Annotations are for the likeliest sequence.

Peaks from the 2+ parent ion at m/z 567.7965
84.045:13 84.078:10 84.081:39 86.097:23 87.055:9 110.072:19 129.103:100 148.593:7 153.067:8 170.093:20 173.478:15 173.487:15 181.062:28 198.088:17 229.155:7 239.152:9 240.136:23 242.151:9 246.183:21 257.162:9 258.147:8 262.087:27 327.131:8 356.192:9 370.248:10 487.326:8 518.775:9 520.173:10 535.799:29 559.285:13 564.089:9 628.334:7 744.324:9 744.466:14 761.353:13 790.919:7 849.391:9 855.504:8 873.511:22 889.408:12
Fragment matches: y2 at 246.183 | y4 at 487.326 | y6 at 744.466 | y7 at 873.511 | b2 at 262.087 | b4 at 520.173 | b6 at 761.353 | b7 at 889.408 | y2-NH3 at 229.155 | y7-H2O at 855.504 | b2-CH4SO at 198.088 | b3-CH4SO at 327.131 | b6-NH3 at 744.324 | a1 at 87.055 | precursor-CH4SO++ at 535.799 | precursor-NH3++ at 559.285 | internal KIQ at 370.248 | Imm-E-H2O at 84.045 | Imm-K-NH3 at 84.081 | Imm-L/I at 86.097
Likeliest peptide: NM(ox)EEKIQKV
ID confidence: high
Mods: oxidation on M2; Chemical formula: C47H83N13O17S; Calculated monoisotopic mass: 1133.5751 Da; Matched intensity: 48%; Protein: HAUS augmin-like complex subunit 6 (HAUS6, Q7Z4H7); Species: Homo sapiens; Measured neutral mass: 1133.578 Da

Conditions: This one is from Homo sapiens. Recorded for this sample: run type: fraction series; strain: SK-N-MC expressing HLA-A*02:01; material: cells; health: Ewing sarcoma; treatment: interferon gamma; dose: 100 IU/mL; time: 24 h; extract: HLA class I peptides (bb7.2 immunoprecipitation); fraction: 3. The experiment did not involve protease digestion of the sample. Acquired on Orbitrap Fusion with HCD.